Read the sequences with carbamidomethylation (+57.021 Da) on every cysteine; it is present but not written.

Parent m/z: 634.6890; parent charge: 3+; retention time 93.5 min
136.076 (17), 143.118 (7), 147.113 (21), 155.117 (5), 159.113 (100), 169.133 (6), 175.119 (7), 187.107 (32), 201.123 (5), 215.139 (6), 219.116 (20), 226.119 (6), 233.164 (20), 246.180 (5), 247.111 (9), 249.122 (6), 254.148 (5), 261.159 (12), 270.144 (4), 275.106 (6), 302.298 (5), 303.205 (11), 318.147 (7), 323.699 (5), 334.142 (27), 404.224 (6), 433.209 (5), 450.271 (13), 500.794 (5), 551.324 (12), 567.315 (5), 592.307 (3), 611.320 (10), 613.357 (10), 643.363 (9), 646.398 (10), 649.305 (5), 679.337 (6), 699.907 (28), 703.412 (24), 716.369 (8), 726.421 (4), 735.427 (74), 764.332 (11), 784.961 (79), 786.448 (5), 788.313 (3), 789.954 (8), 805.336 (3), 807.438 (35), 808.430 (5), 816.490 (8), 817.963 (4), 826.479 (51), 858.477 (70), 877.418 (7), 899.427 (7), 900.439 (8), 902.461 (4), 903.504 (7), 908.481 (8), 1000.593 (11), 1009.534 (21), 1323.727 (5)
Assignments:
m/z 147.113: y1 +K
m/z 246.180: y2 +V
m/z 303.205: y3 +G
m/z 450.271: y4 +F
m/z 646.398: y6 +PV
m/z 323.699: y6++
m/z 703.412: y7 +G
m/z 816.490: y8 +L
m/z 500.794: y10++ +PS
m/z 643.363: y12++ +RE
m/z 699.907: y13++ +L
m/z 735.427: y14++ +A
m/z 784.961: y15++ +V
m/z 858.477: y16++ +M[+15.9949]
m/z 187.107: b2 +SV
m/z 334.142: b3 +M[+15.9949]
m/z 433.209: b4 +V
m/z 726.421: y14-H2O++
m/z 826.479: y16-CH4SO++
m/z 270.144: b3-CH4SO
m/z 159.113: a2
m/z 613.357: p-CH4SO+++
m/z 201.123: SL internal
m/z 219.116: VM[+15.9949]-CO internal
m/z 247.111: VM[+15.9949] internal
m/z 254.148: GPV internal
m/z 318.147: M[+15.9949]VA internal
Call: SVM[+15.9949]VALREPSLGPVFGVK (99%)
Precursor mass error: +0.4 ppm; Matched intensity: 67%; Backbone bonds with an ion: 13 of 17; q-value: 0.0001; Measured neutral mass: 1901.045 Da; Residues the ladder does not order: S1-V2, R7-E8, P9-S10, P13-V14

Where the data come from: The protease used was trypsin.